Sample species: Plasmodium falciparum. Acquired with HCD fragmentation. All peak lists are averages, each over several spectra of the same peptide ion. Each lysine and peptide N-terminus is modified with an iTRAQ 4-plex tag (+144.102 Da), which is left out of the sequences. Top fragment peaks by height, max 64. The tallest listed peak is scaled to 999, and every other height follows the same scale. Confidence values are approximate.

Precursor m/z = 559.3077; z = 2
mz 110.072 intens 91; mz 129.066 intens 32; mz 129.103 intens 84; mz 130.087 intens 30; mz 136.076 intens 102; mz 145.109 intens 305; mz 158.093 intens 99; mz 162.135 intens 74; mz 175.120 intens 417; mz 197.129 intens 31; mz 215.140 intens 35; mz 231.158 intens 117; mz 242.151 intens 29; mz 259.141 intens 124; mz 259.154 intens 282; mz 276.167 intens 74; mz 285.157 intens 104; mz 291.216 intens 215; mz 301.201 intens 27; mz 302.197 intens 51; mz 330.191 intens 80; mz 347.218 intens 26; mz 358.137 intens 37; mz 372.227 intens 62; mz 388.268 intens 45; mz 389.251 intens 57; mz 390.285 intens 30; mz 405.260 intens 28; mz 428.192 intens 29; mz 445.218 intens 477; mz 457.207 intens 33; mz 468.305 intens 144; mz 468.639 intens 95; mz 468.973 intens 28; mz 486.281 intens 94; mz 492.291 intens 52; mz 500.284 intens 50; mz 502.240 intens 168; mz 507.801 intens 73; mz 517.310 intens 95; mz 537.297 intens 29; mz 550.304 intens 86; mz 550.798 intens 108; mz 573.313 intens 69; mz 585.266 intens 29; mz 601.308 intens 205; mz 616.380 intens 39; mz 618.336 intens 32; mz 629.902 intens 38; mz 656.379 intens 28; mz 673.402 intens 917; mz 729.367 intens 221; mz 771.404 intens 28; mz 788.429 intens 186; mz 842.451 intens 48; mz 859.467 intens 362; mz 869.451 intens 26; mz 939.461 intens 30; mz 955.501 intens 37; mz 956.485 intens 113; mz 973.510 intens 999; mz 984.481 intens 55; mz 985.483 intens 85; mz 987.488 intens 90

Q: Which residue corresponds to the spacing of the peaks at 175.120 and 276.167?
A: A residue mass of 101.048, that of threonine (T), matches the observed gap of 101.047.

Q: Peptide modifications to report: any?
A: Modifications to report: none.

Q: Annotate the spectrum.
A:
y1 +R 175.12
y2 +T 276.17
y3 +I 389.25
y4 +Q 517.31
y5 +V 616.38
y6 +G 673.40
y7 +D 788.43
y8 +A 859.47
b1 +N 259.15
b2 +A 330.19
b3 +D 445.22
b4 +G 502.24
b5 +V 601.31
b6 +Q 729.37
b7 +I 842.45
y1-NH3 158.09
y2-NH3 259.14
y3-NH3 372.23
y4-NH3 500.28
y6-NH3 656.38
y7-NH3 771.40
b3-NH3 428.19
a1 231.16
a2 302.20
a5 573.31
precursor-H2O++ 550.30
precursor-NH3++ 550.80
internal-IT-H2O 197.13
internal-IT 215.14
internal-QI 242.15
internal-GVQ 285.16
tag ion 145.11

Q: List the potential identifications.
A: NADGVQITR [99%]

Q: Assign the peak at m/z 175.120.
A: The annotation at m/z 175.120 is y1, which stands for the last residue (R), charge 1+.

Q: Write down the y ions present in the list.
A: y1, y2, y3, y4, y5, y6, y7 and y8.